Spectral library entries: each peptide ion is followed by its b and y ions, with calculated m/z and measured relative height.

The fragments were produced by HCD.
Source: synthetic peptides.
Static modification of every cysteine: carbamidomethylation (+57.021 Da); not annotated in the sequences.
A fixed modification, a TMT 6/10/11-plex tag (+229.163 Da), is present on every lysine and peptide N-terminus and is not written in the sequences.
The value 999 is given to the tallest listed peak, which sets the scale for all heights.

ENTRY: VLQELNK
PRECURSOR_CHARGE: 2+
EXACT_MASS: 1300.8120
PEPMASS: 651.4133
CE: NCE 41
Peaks
329.239; I=999 b(1)+
376.276; I=440 y(1)+
442.323; I=490 b(2)+
490.319; I=360 y(2)+
570.381; I=390 b(3)+
603.403; I=340 y(3)+
699.424; I=480 b(4)+
732.445; I=230 y(4)+
812.508; I=140 b(5)+
860.504; I=170 y(5)+
926.551; I=80 b(6)+
973.588; I=240 y(6)+

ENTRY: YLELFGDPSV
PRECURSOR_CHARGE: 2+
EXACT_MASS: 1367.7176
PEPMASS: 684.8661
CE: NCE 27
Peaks
205.118; I=60 y(2)+
302.171; I=799 y(3)+
393.234; I=20 b(1)+
417.198; I=40 y(4)+
474.219; I=30 y(5)+
506.318; I=20 b(2)+
621.288; I=20 y(6)+
635.360; I=110 b(3)+
748.444; I=250 b(4)+
895.513; I=150 b(5)+
952.534; I=80 b(6)+
1067.561; I=999 b(7)+

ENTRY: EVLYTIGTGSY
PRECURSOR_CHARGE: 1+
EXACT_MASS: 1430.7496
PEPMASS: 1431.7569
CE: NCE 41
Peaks
182.081; I=20 y(1)+
269.113; I=10 y(2)+
359.213; I=999 b(1)+
458.281; I=789 b(2)+
571.365; I=579 b(3)+
734.429; I=210 b(4)+
835.476; I=60 b(5)+

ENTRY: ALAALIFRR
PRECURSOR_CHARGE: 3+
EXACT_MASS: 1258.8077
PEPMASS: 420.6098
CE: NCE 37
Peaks
175.119; I=490 y(1)+
239.648; I=30 y(3)++
296.190; I=50 y(4)++
301.207; I=210 b(1)+
331.220; I=20 y(2)+
352.732; I=40 y(5)++
388.250; I=40 y(6)++
414.291; I=420 b(2)+
423.769; I=60 y(7)++
478.288; I=140 y(3)+
480.311; I=110 y(8)++
485.328; I=869 b(3)+
543.355; I=30 b(8)++
556.366; I=999 b(4)+
591.373; I=110 y(4)+
669.450; I=300 b(5)+
704.457; I=50 y(5)+
775.494; I=50 y(6)+
782.534; I=50 b(6)+
846.531; I=60 y(7)+
959.615; I=10 y(8)+

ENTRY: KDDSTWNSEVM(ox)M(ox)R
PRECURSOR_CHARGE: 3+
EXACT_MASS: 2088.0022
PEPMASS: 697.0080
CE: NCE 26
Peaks
175.119; I=70 y(1)+
294.218; I=20 b(1)++
322.154; I=10 y(2)+
351.731; I=330 b(2)++
409.245; I=999 b(3)++
452.761; I=90 b(4)++
469.190; I=30 y(3)+
503.284; I=180 b(5)++
568.258; I=70 y(4)+
596.324; I=170 b(6)++
653.346; I=220 b(7)++
761.383; I=270 b(9)++
784.333; I=60 y(6)+
810.917; I=130 b(10)++
817.482; I=20 b(3)+
884.435; I=50 b(11)++
898.376; I=90 y(7)+
957.953; I=40 b(12)++
1005.562; I=20 b(5)+
1084.455; I=30 y(8)+
1272.535; I=110 y(10)+
1387.562; I=20 y(11)+